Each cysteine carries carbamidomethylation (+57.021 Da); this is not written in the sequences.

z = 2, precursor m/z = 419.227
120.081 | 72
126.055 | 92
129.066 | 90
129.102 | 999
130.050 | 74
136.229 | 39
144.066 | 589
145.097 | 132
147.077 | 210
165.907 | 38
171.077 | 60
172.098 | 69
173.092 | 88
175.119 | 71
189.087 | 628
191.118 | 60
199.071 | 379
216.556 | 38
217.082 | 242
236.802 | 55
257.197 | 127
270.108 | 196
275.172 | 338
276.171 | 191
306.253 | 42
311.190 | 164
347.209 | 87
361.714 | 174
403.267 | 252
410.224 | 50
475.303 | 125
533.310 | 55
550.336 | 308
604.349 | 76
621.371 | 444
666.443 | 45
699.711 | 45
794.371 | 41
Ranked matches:
1) DTAFKKQ | near certain
Calculated mass: 836.4392 Da; Cleavages seen: 6 of 6; Taxon: Trichoplusia ni; Precursor neutral mass: 836.439 Da
What each peak is: imm. F 120.081 | y1-H2O 129.066 | y1-NH3 130.050 | int TA-CO 145.097 | y1 147.077 | int TA 173.092 | a2 189.087 | b2-H2O 199.071 | b2 217.082 | int KK 257.197 | b3-H2O 270.108 | y2 275.172 | int FK 276.171 | y5++ 311.190 | int AFK 347.209 | y6++ 361.714 | y3 403.267 | precursor-H2O++ 410.224 | int AFKK 475.303 | y4-NH3 533.310 | y4 550.336 | y5-NH3 604.349 | y5 621.371

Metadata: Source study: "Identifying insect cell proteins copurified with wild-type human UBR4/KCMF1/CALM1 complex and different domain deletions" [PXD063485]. Organism: Trichoplusia ni. Protease for the digest: Asp-N. MS instrument: Orbitrap Exploris 480 | fragmentation: HCD.